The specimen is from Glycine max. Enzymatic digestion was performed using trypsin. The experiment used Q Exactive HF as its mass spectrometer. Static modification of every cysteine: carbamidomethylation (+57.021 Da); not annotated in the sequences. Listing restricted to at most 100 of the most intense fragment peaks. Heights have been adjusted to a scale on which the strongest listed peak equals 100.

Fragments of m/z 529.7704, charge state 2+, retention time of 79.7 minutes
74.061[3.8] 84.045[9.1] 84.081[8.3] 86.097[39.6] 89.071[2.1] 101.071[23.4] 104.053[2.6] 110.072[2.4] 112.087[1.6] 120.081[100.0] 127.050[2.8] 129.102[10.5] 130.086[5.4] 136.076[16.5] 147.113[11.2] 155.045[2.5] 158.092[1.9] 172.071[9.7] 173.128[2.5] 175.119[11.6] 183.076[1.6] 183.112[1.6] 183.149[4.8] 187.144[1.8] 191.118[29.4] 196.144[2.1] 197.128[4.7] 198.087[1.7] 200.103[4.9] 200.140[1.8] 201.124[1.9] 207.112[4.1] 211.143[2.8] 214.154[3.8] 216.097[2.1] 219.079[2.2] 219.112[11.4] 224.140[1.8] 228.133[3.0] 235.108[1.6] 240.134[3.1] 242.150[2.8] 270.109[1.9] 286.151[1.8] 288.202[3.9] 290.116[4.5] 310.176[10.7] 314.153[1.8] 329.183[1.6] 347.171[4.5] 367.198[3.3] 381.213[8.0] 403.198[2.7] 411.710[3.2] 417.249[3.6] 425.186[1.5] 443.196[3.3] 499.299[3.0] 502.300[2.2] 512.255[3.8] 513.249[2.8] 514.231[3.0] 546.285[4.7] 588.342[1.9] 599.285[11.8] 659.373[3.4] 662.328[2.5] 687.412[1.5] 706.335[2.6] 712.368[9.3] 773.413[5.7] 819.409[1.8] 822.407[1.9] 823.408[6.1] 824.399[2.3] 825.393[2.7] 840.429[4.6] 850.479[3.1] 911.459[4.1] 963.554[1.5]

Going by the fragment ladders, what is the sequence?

Precursor (2+) at m/z 529.7704: neutral mass 1057.526 Da.

y ions read from the C-terminal end; the starting point is water plus a proton (19.018):
y1 147.113: +128.095 = K
y2 310.176: +163.063 = Y
y3 381.213: +71.037 = A
y4 512.255: +131.042 = M
y5 599.285: +87.030 = S
y6 712.368: +113.083 = L/I
y7 840.429: +128.061 = Q
y8 911.459: +71.030 = A
How far from the last y ion to MH+? 147.07 = F

Start at 1.007 (a proton) and follow the b series from the N-terminus:
b2 219.112: +218.105 = a gap that fits A + F (order open)
b3 347.171: +128.059 = Q

Result: FAQLSMAYK, 1057.527 Da (calculated). Note that the steps do not separate L from I.

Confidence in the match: 99%
Peak labels: 147.113: y1 | 310.176: y2 | 381.213: y3 | 512.255: y4 | 599.285: y5 | 712.368: y6 | 840.429: y7 | 911.459: y8 | 219.112: b2 | 347.171: b3 | 129.102: y1-H2O | 130.086: y1-NH3 | 823.408: y7-NH3 | 411.710: y7-H2O^2+ | 191.118: a2 | 173.128: LS-CO internal | 183.112: LS-H2O internal | 200.103: AQ internal | 201.124: LS internal | 207.112: AY-CO internal | 214.154: QL-CO internal | 219.079: SM internal | 235.108: AY internal | 242.150: QL internal | 290.116: SMA internal | 329.183: QLS internal | 403.198: LSMA internal | 84.045: imm Q-NH3 | 84.081: imm K-NH3 | 86.097: imm L/I | 101.071: imm Q | 104.053: imm M | 120.081: imm F | 136.076: imm Y